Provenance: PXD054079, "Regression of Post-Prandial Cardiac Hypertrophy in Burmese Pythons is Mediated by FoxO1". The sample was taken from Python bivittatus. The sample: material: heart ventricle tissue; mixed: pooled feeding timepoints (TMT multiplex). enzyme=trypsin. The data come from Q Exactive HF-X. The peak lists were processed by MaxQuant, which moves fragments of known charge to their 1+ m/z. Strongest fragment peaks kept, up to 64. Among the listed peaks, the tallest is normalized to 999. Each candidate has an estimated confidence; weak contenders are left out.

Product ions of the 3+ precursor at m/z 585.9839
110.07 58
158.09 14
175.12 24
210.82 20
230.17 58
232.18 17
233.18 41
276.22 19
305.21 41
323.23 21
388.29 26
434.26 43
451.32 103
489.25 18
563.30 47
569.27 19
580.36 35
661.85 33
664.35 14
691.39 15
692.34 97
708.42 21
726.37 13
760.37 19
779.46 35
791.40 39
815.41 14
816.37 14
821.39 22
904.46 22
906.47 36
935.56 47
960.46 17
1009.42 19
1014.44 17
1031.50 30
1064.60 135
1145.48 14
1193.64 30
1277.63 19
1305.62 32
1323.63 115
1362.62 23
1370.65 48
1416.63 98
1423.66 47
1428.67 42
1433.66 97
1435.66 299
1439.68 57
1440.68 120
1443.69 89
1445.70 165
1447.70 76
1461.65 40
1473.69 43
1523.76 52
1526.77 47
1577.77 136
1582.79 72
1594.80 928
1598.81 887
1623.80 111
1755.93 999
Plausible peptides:
- [TMTpro]-EEEERAQEK[TMTpro] - strong
Monoisotopic mass: 1754.9296 Da; Error: +0.2 ppm; Matched intensity: 31%; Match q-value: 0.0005; From protein: Troponin I, cardiac muscle (TNNI3, A0A9F2WJI2); Location: 97-105; Residues whose order the peaks leave open: none
Fragment annotation:
110.07 58 ?
158.09 14 ?
175.12 24 ?
210.82 20 ?
230.17 58 ?
232.18 17 ?
233.18 41 ?
276.22 19 ?
305.21 41 intact tag
323.23 21 ?
388.29 26 ?
434.26 43 b1
451.32 103 y1
489.25 18 b5++
563.30 47 b2
569.27 19 ?
580.36 35 y2
661.85 33 y8++
664.35 14 a3
691.39 15 y3-NH3
692.34 97 b3
708.42 21 y3
726.37 13 ?
760.37 19 ?
779.46 35 y4
791.40 39 ?
815.41 14 ?
816.37 14 ?
821.39 22 b4
904.46 22 ?
906.47 36 ?
935.56 47 y5
960.46 17 b5-NH3
1009.42 19 ?
1014.44 17 ?
1031.50 30 b6-NH3
1064.60 135 y6
1145.48 14 ?
1193.64 30 y7
1277.63 19 a8
1305.62 32 b8
1323.63 115 ?
1362.62 23 ?
1370.65 48 ?
1416.63 98 ?
1423.66 47 ?
1428.67 42 ?
1433.66 97 ?
1435.66 299 ?
1439.68 57 ?
1440.68 120 ?
1443.69 89 ?
1445.70 165 ?
1447.70 76 ?
1461.65 40 ?
1473.69 43 ?
1523.76 52 ?
1526.77 47 ?
1577.77 136 ?
1582.79 72 ?
1594.80 928 ?
1598.81 887 ?
1623.80 111 ?
1755.93 999 parent